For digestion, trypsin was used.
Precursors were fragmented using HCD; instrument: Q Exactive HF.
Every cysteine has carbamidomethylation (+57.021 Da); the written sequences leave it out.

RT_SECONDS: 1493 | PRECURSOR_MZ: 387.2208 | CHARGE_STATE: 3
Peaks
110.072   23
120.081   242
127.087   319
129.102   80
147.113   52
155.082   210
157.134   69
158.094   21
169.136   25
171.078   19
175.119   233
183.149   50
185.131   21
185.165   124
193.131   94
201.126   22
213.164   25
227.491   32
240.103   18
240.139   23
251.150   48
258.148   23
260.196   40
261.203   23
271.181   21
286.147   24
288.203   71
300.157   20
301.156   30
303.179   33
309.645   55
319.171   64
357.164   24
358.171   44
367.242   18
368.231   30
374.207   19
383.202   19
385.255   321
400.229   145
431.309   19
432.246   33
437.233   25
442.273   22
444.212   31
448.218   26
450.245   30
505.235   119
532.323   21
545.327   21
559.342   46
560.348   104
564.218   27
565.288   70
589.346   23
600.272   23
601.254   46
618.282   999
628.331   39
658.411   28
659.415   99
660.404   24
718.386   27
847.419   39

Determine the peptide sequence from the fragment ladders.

The neutral mass of the precursor (m/z 387.2208, 3+) is 1158.641 Da.

Start at 19.018 (water plus a proton) and follow the y series from the C-terminus:
y1 175.119: +156.101 = R
y2 288.203: +113.084 = L/I
y3 385.255: +97.052 = P
y4 532.323: +147.068 = F
y5 589.346: +57.023 = G
y6 718.386: +129.040 = E
y7 847.419: +129.033 = E
How far from the last y ion to MH+? 312.23 = a gap, left open

b series, N-terminal residue first, counted from a proton (1.007):
b2 185.131: +184.124 = a gap (could be A + L/I, in either order)
b4 442.273: +257.142 = a gap (could be E + K, or R + T, in either order)
b6 628.331: +186.058 = a gap (could be A + D, or E + G, in either order)

Joining the ladders at b 185.131 and y 847.419: 128.11 = K

The steps fix [184.124]KEEGFPLR, where a mass stands for residues that they leave open. Leu and Ile weigh the same, so both are written L.

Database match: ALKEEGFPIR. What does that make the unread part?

- AL: calculated 184.121, observed 184.124
The peptide's calculated mass is 1158.640 Da.

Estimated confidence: 99%
Fragment ions: 385.255 y3; 120.081 imm(F); 175.119 y1; 193.131 y3++; 288.203 y2; 157.134 a2; 628.331 b6; 847.419 y7; 368.231 y3-NH3; 718.386 y6; 589.346 y5; 258.148 y4-NH3++; 442.273 b4; 532.323 y4; 158.094 y1-NH3; 185.131 b2; 271.181 y2-NH3; 367.242 y3-H2O